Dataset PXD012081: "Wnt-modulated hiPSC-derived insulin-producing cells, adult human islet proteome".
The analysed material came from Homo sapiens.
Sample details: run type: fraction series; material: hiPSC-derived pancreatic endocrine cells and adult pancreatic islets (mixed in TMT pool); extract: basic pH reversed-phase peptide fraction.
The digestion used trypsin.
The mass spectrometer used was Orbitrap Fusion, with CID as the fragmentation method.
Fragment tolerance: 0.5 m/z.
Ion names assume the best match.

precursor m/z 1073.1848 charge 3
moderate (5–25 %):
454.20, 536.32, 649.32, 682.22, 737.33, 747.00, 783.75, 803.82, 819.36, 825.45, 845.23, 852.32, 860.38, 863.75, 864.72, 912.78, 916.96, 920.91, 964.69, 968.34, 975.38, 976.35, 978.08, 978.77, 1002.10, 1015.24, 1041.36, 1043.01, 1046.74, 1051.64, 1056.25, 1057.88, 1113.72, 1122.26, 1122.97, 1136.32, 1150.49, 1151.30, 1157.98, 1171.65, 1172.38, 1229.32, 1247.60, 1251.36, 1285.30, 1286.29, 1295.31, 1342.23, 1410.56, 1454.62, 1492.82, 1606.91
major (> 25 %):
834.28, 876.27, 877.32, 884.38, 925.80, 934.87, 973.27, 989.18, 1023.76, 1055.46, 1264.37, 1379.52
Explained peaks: 536.32 is y2; 649.32 is y3; 834.28 is y20^3; 863.75 is b16^2; 876.27 is y6; 877.32 is y6 13C; 920.91 is b17^2; 968.34 is y24^3; 978.08 is b18^2; 1002.10 is y25^3; 1055.46 is b10; 1057.88 is b19^2; 1122.26 is b20^2; 1150.49 is y18^2; 1171.65 is b21^2; 1285.30 is b24^2; 1286.29 is y21^2; 1606.91 is y12
Best hit: (ac)-GDTSEDASIHRLEGTDLDC(cam)QVGGLIC(cam)K(tmt), 99%
Modified residues: acetylation on the N-terminus, carbamidomethylation on C19, carbamidomethylation on C26 and a TMT 6/10/11-plex tag on K27 | Explained intensity: 27% | Bonds covered: 15 of 26 | Protein's organism: Homo sapiens | Neutral mass: 3216.533 Da | Order not fixed by the main ion series: G1-D2, S4-D6, S8-I9, R11-T15, G22-L24, C26-K27